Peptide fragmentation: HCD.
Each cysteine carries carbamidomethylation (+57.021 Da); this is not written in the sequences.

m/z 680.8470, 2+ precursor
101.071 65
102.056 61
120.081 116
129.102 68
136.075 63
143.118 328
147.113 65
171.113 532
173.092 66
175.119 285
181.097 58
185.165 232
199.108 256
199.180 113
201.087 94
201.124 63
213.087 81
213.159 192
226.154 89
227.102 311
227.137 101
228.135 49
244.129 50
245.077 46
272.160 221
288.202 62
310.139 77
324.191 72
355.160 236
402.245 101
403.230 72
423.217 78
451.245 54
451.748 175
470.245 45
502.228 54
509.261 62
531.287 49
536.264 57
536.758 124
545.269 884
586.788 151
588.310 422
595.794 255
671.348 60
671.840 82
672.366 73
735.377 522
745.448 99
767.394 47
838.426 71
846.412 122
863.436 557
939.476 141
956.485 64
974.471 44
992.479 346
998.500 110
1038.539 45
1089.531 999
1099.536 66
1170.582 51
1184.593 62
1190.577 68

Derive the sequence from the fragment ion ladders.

With a charge of 2+, the precursor at m/z 680.8470 amounts to 1359.679 Da as a neutral molecule.

y-ion series, C-terminus onward, starting at 19.018 (water plus a proton):
y1 175.119: +156.101 = R
y2 288.202: +113.083 = L/I
y3 402.245: +114.043 = N
y4 531.287: +129.042 = E
y5 588.310: +57.023 = G
y6 735.377: +147.067 = F
y7 863.436: +128.059 = Q
y8 992.479: +129.043 = E
y9 1089.531: +97.052 = P
y10 1190.577: +101.046 = T
What is left from the last y ion to MH+: 170.11 = maybe A + V, or G + L/I; order not shown

Stepping through the b ions from the N-terminus, beginning from a proton (1.007):
b2 171.113: +170.106 = maybe A + V, or G + L/I; order not shown
b3 272.160: +101.047 = T

From these steps alone: <gap 170.106>TPEQFGENLR. L is written for L/I.

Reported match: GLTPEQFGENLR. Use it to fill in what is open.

The gap of 170.106 is GL, calculated 170.106.
Whole peptide: calculated 1359.678 Da, measured 1359.679.

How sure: 99%
Fragment matches: y1 at 175.119; y2 at 288.202; y3 at 402.245; y4 at 531.287; y5 at 588.310; y6 at 735.377; y7 at 863.436; y8 at 992.479; y9 at 1089.531; y9^2 at 545.269; y10 at 1190.577; y10^2 at 595.794; b2 at 171.113; b3 at 272.160; y7-17 at 846.412; y7-18^2 at 423.217; y8-18 at 974.471; y9-18^2 at 536.264; y9-17^2 at 536.758; y10-18^2 at 586.788; a2 at 143.118; parent-18^2 at 671.840; internal-TP-18 at 181.097; internal-TP at 199.108; internal-PE at 227.102; internal-NL at 228.135; internal-PEQ at 355.160; internal-PEQF at 502.228; imm(Q) at 101.071; imm(E) at 102.056; imm(F) at 120.081